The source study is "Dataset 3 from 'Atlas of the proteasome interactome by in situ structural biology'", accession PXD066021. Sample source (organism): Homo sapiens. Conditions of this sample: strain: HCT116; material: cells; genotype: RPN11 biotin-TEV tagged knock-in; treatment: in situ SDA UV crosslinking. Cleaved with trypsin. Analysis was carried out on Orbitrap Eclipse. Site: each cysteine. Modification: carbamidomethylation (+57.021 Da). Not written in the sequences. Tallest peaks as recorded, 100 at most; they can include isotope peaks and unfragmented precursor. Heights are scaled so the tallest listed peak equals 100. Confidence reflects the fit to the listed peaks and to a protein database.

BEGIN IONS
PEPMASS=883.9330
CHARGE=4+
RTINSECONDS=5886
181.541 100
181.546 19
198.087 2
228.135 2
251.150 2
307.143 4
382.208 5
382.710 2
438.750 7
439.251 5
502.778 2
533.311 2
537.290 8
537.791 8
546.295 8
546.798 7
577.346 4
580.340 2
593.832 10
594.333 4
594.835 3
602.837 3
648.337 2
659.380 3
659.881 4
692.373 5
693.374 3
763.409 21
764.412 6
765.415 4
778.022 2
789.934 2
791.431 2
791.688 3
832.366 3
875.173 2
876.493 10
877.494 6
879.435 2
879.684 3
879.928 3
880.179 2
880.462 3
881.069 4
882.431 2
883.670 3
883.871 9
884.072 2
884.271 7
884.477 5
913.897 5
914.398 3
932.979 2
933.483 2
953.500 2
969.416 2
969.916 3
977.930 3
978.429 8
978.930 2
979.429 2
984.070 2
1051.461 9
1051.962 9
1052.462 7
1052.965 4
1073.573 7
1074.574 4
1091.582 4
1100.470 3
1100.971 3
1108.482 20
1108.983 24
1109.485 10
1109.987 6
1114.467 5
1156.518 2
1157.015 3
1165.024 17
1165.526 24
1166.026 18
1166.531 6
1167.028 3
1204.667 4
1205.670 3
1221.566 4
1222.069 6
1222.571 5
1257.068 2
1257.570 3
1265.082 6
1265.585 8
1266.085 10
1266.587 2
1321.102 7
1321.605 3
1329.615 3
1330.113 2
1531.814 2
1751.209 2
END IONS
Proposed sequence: HLNLVDALQSLINFQYQEEHAEEYDLLCK (confidence 0.99)
Modifications: only the fixed ones
Molecular formula: C157H238N40O51S
Monoisotopic mass: 3531.6980 Da
Precursor mass error: +1.4 ppm
Cleavages seen: 16 of 28
Protein match: Probable E3 ubiquitin-protein ligase HECTD4 (HECTD4, Q9Y4D8)
Residues: 914-942
Protein's organism: Homo sapiens
Identified fragments: 307.14: y2, 533.31: y4, 648.34: y5, 832.37: y13^2, 913.90: y14^2, 977.93: y15^2, 1051.46: y16^2, 1108.48: y17^2, 1165.02: y18^2, 1221.57: y19^2, 1265.08: y20^2, 251.15: b2, 577.35: b5, 692.37: b6, 763.41: b7, 382.21: b7^2, 876.49: b8, 438.75: b8^2, 502.78: b9^2, 1091.58: b10, 546.30: b10^2, 1204.67: b11, 602.84: b11^2, 659.38: b12^2, 789.93: b14^2, 969.42: y15-NH3^2, 1156.52: y18-NH3^2, 1073.57: b10-H2O, 537.29: b10-H2O^2, 593.83: b11-H2O^2, 879.44: precursor-H2O^4, 228.14: int(LN), 382.71: b7^2+i, 439.25: b8^2+i, 537.79: b10-H2O^2+i, 546.80: b10^2+i, 594.33: b11-H2O^2+i, 594.84: b11-H2O^2+2i, 659.88: b12^2+i, 693.37: b6+i, 764.41: b7+i, 765.42: b7+2i, 877.49: b8+i, 879.68: precursor-H2O^4+i, 879.93: precursor-H2O^4+2i, 880.18: precursor-H2O^4+3i, 914.40: y14^2+i, 969.92: y15-NH3^2+i, 1051.96: y16^2+i, 1052.46: y16^2+2i, 1052.97: y16^2+3i, 1074.57: b10-H2O+i, 1108.98: y17^2+i, 1109.49: y17^2+2i, 1109.99: y17^2+3i, 1157.02: y18-NH3^2+i, 1165.53: y18^2+i, 1166.03: y18^2+2i, 1166.53: y18^2+3i, 1205.67: b11+i, 1222.07: y19^2+i, 1222.57: y19^2+2i, 1265.59: y20^2+i, 1266.09: y20^2+2i, 1266.59: y20^2+3i